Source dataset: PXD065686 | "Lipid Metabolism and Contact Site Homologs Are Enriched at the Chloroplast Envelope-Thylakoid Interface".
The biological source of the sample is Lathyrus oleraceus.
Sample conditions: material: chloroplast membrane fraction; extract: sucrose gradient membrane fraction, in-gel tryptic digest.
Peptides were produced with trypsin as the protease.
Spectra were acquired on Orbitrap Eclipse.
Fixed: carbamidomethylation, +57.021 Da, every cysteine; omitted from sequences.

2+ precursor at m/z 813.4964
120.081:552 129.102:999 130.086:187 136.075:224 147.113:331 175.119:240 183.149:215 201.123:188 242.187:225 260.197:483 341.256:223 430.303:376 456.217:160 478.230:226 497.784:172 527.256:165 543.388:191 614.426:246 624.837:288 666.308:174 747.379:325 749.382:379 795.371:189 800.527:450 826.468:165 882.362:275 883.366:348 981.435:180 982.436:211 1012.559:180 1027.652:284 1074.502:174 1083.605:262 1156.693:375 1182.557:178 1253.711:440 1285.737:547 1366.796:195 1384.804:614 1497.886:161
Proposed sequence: KLVEENISVALGILK (0.99)
Mods: none; Monoisotopic mass: 1624.9764 Da; Explained intensity: 62%; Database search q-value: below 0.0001; Measured neutral mass: 1624.978 Da
Fragment annotation:
m/z 129.102: y1-H2O
m/z 1384.804: y13
m/z 1285.737: y12
m/z 260.197: y2
m/z 800.527: y8
m/z 1253.711: b12
m/z 430.303: y4
m/z 1156.693: y11
m/z 147.113: y1
m/z 1027.652: y10
m/z 1083.605: b10
m/z 614.426: y6
m/z 242.187: b2
m/z 341.256: b3
m/z 1366.796: b13
m/z 543.388: y5
m/z 201.123: int(IS)
m/z 130.086: y1-NH3
m/z 1012.559: b9
m/z 497.784: b9-H2O²⁺
m/z 826.468: b7
m/z 1497.886: y14